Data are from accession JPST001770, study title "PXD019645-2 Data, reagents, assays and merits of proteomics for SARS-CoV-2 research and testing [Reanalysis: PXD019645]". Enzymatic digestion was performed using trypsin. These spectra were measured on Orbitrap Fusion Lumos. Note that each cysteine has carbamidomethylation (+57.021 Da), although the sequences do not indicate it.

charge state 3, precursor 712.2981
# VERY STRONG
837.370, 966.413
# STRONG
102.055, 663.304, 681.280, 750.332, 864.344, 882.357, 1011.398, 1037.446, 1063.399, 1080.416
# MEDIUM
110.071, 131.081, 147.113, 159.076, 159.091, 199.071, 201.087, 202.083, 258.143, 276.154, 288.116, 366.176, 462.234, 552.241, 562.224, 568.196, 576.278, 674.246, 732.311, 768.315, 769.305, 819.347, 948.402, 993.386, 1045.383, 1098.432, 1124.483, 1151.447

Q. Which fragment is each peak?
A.
147.113	y1 +K
276.154	y2 +E
462.234	y3 +W
576.278	y4 +N
663.304	y5 +S
750.332	y6 +S
837.370	y7 +S
966.413	y8 +E
1037.446	y9 +A
1124.483	y10 +S
366.176	b3 +LDH
552.241	b5 +GE
681.280	b6 +E
768.315	b7 +S
882.357	b8 +N
1011.398	b9 +E
1098.432	b10 +S
258.143	y2-H2O
948.402	y8-H2O
864.344	b8-H2O
993.386	b9-H2O
1080.416	b10-H2O
1151.447	b11-H2O
131.081	SA-CO internal
159.076	SA internal
201.087	AE internal
202.083	SN internal
288.116	ESA internal
102.055	Imm-E
110.071	Imm-H
159.091	Imm-W

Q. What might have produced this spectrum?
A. LDHGEESNESAESSSNWEK, 0.99

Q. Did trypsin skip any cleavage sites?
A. Missed sites: 0.

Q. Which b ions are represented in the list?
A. b3, b5, b6, b7, b8, b9 and b10.